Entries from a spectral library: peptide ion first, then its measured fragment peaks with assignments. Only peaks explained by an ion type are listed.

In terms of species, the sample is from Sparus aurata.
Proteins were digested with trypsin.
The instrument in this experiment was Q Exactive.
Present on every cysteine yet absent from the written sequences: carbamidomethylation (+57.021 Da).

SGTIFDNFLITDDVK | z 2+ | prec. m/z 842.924
picco 120.081: 463 (imm F)
picco 129.102: 179 (y_1-H2O)
picco 130.086: 147 (y_1-NH3)
picco 145.061: 105 (b_2)
picco 147.113: 275 (y_1)
picco 159.076: 60 (int GT)
picco 187.144: 339 (int TI-CO)
picco 197.128: 85 (int TI-H2O)
picco 199.180: 50 (int LI-CO)
picco 202.082: 50 (int DN-CO)
picco 215.139: 196 (int TI)
picco 218.113: 153 (a_3)
picco 227.175: 47 (int LI)
picco 228.097: 677 (b_3-H2O)
picco 230.077: 76 (int DN)
picco 233.164: 143 (int IF-CO)
picco 234.123: 43 (int NF-CO)
picco 235.108: 42 (int FD-CO)
picco 246.108: 999 (b_3)
picco 246.181: 341 (y_2)
picco 261.159: 116 (int IF)
picco 262.118: 75 (int NF)
picco 263.102: 53 (int FD)
picco 331.197: 150 (a_4)
picco 332.108: 170 (int TDD)
picco 341.181: 390 (b_4-H2O)
picco 359.192: 115 (b_4)
picco 361.208: 183 (y_3)
picco 375.202: 105 (int NFL)
picco 376.186: 48 (int IFD)
picco 377.145: 290 (int FDN)
picco 431.177: 70 (int TDDV)
picco 476.234: 216 (y_4)
picco 488.250: 79 (b_5-H2O)
picco 490.228: 170 (int IFDN)
picco 524.213: 105 (int FDNF)
picco 559.272: 51 (y_5-H2O)
picco 577.282: 828 (y_5)
picco 690.365: 516 (y_6)
picco 718.302: 44 (b_7-NH3)
picco 803.450: 415 (y_7)
picco 950.520: 215 (y_8)
picco 1064.561: 271 (y_9)
picco 1162.565: 47 (y_10-NH3)
picco 1179.588: 489 (y_10)
picco 1308.644: 42 (y_11-H2O)
picco 1309.642: 56 (y_11-H2O isotope)
picco 1326.656: 671 (y_11)
picco 1439.740: 67 (y_12)
Estimated confidence: almost certain, 99%